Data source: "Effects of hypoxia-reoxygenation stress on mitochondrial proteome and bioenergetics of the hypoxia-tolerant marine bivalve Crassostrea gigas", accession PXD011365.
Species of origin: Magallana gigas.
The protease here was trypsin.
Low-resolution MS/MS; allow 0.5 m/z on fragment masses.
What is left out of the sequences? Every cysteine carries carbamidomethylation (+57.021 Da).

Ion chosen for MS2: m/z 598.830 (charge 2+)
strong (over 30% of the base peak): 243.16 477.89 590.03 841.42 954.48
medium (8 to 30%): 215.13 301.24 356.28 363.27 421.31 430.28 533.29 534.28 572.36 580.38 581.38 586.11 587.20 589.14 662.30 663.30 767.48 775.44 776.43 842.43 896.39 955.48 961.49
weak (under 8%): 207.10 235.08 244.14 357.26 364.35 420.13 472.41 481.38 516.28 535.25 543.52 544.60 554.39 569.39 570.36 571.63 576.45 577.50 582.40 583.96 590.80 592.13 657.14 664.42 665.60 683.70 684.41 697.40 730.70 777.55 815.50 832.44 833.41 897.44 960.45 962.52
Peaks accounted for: 301.24 is y3 +PGK, 430.28 is y4 +E, 841.42 is y8, 421.31 is y8++, 954.48 is y9 +L, 477.89 is y9++, 243.16 is b2 +IE, 356.28 is b3 +L, 767.48 is b7, 896.39 is b8 +E, 533.29 is y10-H2O++, 215.13 is a2, 590.03 is precursor-H2O++, 357.26 is b3 isotope, 842.43 is y8 isotope, 897.44 is b8 isotope, 955.48 is y9 isotope
Rank 1: IELPSNLEPGK
Posterior probability: 99%
Mods: none
Chemical formula: C53H89N13O18
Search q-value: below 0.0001
Precursor neutral mass: 1195.645 Da